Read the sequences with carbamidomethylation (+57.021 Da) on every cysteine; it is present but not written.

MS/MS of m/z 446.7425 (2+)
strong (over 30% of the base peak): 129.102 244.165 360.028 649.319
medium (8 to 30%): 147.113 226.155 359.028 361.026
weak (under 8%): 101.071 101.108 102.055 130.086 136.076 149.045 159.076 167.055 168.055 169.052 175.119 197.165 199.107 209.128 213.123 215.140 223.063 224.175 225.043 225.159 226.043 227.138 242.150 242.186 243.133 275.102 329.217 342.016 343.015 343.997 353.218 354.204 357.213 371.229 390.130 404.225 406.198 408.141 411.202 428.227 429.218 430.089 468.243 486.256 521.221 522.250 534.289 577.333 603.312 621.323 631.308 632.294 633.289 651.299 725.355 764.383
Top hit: KLEYDPK - 0.99
Modified residues: none; Elemental formula: C41H65N9O13; Monoisotopic mass: 891.4702 Da; Share of listed intensity explained: 67%; Bonds covered: 6 of 6; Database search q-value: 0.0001; Order not fixed by the main ion series: none
Fragment annotation: [(101.108, "a1"), (102.055, "immonium E"), (129.102, "y1-H2O"), (130.086, "y1-NH3"), (136.076, "immonium Y"), (147.113, "y1"), (215.140, "internal-LE-CO"), (224.175, "b2-H2O"), (225.159, "b2-NH3"), (226.155, "y2-H2O"), (227.138, "y2-NH3"), (242.186, "b2"), (243.133, "internal-LE"), (244.165, "y2"), (353.218, "b3-H2O"), (354.204, "b3-NH3"), (371.229, "b3"), (390.130, "internal-EYD-H2O"), (406.198, "internal-LEY"), (408.141, "internal-EYD"), (521.221, "internal-LEYD"), (522.250, "y4"), (534.289, "b4"), (621.323, "a5"), (631.308, "b5-H2O"), (632.294, "b5-NH3"), (633.289, "y5-H2O"), (649.319, "b5"), (651.299, "y5"), (764.383, "y6")]

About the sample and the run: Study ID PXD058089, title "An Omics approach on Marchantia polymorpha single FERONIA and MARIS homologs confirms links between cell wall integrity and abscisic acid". Species sampled: Marchantia polymorpha. Recorded for this sample: run type: fraction series; material: thallus with rhizoids; pooled conditions: Tak-1, Tak-2, Mpfer-1, Mpmri-1; extract: strong cation exchange fractionation; fraction: SCX fraction 7. The proteins underwent trypsin digestion. Fragmentation was carried out by HCD, with Q Exactive Plus as the instrument.